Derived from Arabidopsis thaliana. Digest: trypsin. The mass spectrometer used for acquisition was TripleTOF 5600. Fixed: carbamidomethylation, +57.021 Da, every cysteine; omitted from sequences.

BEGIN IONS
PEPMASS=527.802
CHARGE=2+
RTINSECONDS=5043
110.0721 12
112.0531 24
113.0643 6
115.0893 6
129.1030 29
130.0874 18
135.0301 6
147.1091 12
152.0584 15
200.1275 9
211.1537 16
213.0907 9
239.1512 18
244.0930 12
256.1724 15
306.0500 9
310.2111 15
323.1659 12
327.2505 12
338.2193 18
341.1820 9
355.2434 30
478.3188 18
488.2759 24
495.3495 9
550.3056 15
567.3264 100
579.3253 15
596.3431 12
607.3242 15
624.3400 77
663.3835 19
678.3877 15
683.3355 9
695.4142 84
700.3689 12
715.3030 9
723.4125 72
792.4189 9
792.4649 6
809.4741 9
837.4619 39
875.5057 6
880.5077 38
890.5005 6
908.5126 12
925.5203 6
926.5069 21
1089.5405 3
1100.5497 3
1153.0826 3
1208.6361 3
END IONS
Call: RVVPDGVNAK (99%)
Monoisotopic mass: 1053.5931 Da; Explained intensity: 62%; Cleavages seen: 7 of 9; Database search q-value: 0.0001
Annotation:
y1-H2O: 129.10
y1-NH3: 130.09
b2-NH3: 239.15
b2: 256.17
a3: 327.25
b3-NH3: 338.22
b3: 355.24
y5: 488.28
b5-NH3: 550.31
b5: 567.33
b6-NH3: 607.32
b6: 624.34
y7-NH3: 683.34
a7: 695.41
y7: 700.37
b7: 723.41
b8: 837.46
b9-H2O: 890.50
b9: 908.51